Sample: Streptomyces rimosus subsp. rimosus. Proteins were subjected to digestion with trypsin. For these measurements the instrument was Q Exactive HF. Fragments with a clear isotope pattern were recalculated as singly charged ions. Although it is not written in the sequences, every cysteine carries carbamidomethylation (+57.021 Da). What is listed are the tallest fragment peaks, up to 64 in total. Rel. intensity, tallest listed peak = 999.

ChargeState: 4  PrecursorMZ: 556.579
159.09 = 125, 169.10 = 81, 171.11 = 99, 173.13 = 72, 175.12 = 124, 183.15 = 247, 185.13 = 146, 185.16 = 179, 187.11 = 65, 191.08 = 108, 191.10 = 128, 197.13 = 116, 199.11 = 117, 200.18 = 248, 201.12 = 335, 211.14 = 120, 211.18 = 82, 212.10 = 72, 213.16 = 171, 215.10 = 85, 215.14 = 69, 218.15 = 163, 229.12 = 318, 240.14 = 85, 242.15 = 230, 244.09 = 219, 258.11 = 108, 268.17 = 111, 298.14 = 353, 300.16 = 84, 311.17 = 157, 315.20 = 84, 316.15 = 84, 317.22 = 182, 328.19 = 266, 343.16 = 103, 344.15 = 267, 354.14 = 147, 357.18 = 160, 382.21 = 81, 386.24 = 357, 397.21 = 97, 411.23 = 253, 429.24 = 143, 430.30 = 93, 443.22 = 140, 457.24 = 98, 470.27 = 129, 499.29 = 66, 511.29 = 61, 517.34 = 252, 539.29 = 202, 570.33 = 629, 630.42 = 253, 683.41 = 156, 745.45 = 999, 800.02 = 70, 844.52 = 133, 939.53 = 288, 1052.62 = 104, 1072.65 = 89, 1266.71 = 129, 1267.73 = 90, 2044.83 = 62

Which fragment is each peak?
VA internal = 171.11, AL internal = 185.13, LV-CO internal = 185.16, VD-CO internal = 187.11, a2 = 200.18, y2-NH3 = 201.12, b2-NH3 = 211.14, LV internal = 213.16, VD internal = 215.10, y2 = 218.15, DL internal = 229.12, LQ internal = 242.15, GDA internal = 244.09, DLS-H2O internal = 298.14, DAL internal = 300.16, DLS internal = 316.15, y3 = 317.22, LVD internal = 328.19, VGDA internal = 343.16, GDAL internal = 357.18, y4 = 430.30, DLVD internal = 443.22, b10 2+ = 470.27, b5 = 499.29, y5 = 517.34, b6 = 570.33, y6 = 630.42, b7 = 683.41, y7 = 745.45, y8 = 844.52, b10 = 939.53, b11 = 1052.62, b13 = 1266.71

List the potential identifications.
KVVGDALQGALVDLVDLSLVAK - 0.99